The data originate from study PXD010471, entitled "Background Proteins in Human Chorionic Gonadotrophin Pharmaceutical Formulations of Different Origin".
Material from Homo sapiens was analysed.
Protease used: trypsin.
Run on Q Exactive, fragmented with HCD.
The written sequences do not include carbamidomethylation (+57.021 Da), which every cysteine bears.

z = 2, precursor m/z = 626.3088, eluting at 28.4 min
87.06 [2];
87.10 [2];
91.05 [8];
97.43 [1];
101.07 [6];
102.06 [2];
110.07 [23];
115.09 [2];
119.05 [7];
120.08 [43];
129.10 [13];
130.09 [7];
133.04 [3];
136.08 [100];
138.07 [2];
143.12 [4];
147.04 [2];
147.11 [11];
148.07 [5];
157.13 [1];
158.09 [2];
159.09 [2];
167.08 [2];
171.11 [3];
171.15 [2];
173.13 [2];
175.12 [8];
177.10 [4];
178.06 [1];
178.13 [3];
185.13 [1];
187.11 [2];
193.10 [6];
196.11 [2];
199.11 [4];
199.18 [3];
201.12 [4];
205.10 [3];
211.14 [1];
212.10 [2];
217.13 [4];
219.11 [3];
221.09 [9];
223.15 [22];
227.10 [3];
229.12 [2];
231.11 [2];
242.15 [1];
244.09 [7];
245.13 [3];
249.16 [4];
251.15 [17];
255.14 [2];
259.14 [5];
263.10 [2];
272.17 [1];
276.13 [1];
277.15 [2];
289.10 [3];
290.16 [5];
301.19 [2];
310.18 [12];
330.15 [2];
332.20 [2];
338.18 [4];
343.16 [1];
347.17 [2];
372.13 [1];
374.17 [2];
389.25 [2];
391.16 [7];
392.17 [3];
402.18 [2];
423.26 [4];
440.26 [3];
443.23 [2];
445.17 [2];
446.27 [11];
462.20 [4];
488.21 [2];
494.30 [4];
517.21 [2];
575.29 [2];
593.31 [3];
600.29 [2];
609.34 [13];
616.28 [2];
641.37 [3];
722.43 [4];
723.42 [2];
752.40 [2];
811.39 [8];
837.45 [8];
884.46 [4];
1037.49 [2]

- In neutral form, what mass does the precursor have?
  First m/z − 1.00728, then × 2: 1250.603 Da.

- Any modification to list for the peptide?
  No reportable modification.

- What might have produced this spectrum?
  YGFDQFALYK
Reliability: near certain

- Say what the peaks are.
    101.07 imm(Q)
  120.08 imm(F)
  129.10 y1-H2O
  130.09 y1-NH3
  136.08 imm(Y)
  147.11 y1
  193.10 a2
  221.09 b2
  310.18 y2
  332.20 internal-FAL
  347.17 internal-QFA
  391.16 internal-FDQ
  423.26 y3
  462.20 internal-DQFA
  494.30 y4
  641.37 y5
  752.40 y6-NH3
  884.46 y7
Likely also present: CQLDVLLPEPNCPAPR (3+), giving y1 175.12, y2 272.17, b2 289.10, b3 402.18, y4 440.26, b4 517.21, y5 600.29, y7 811.39, y9 1037.49